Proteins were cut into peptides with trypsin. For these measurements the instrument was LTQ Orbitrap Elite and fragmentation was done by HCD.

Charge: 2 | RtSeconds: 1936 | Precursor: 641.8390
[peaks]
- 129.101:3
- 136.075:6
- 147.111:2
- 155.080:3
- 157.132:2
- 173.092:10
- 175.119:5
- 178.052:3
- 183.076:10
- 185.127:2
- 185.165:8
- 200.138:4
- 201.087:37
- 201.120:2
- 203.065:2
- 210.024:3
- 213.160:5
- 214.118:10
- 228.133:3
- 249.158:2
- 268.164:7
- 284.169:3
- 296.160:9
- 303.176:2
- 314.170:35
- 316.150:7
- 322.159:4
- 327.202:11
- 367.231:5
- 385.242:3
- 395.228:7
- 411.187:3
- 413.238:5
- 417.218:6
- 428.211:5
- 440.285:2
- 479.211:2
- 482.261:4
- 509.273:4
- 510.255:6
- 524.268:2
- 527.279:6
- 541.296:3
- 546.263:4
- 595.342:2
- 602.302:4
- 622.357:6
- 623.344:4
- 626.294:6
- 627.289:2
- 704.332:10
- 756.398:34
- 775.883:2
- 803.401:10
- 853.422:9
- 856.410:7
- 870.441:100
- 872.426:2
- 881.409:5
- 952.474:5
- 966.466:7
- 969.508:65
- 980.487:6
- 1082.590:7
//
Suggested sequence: EAIVNLPENQR
Probability correct: 0.99
Not ruled out: none found
PTMs: none | Calculated mass: 1281.6677 Da | Intensity explained: 79% | Cleavages seen: 9 of 10 | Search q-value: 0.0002 | Precursor neutral mass: 1281.663 Da | Residues the ladder does not order: E1-A2
Identified fragments:
  157.132 int(AI-28)
  173.092 a2
  175.119 y1
  183.076 b2-18
  185.127 int(AI)
  185.165 int(IV-28)
  200.138 int(NL-28)
  201.087 b2
  213.160 int(IV)
  214.118 int(VN)
  228.133 int(NL)
  296.160 b3-18
  303.176 y2
  314.170 b3
  322.159 y5^2
  327.202 int(IVN)
  385.242 a4
  395.228 b4-18
  413.238 b4
  417.218 y3
  440.285 int(IVNL)
  509.273 b5-18
  510.255 b5-17
  527.279 b5
  546.263 y4
  622.357 b6-18
  623.344 b6-17
  626.294 y5-17
  756.398 y6
  853.422 y7-17
  870.441 y7
  952.474 y8-17
  969.508 y8
  980.487 b9
  1082.590 y9
Probable second peptide in the scan: SDLYVSDAFHK, charge 2, m/z 641.31; its peaks: y1 147.111, b2 203.065, y2 284.169, b3 316.150, b4 479.211, y6 704.332, y7 803.401, y8 966.466